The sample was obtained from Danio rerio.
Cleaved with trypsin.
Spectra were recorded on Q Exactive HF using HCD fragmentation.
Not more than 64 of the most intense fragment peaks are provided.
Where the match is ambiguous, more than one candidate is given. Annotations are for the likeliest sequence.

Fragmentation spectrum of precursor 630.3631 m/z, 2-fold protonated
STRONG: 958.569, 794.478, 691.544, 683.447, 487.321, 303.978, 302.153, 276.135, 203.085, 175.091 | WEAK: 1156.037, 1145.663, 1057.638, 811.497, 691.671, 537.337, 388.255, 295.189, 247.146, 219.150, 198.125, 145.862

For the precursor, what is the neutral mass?
Applying (m/z − 1.00728) × 2 yields 1258.712 Da.

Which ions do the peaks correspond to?
* 683.447 = y6
* 203.085 = b2
* 794.478 = y7-NH3
* 958.569 = y8
* 175.091 = a2
* 302.153 = b3
* 276.135 = int(FQ)
* 487.321 = y4
* 811.497 = y7
* 1057.638 = y9
* 388.255 = y3
* 537.337 = int(PVVQL)

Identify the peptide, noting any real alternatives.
{"AMVFQPVVQLK": "99%"}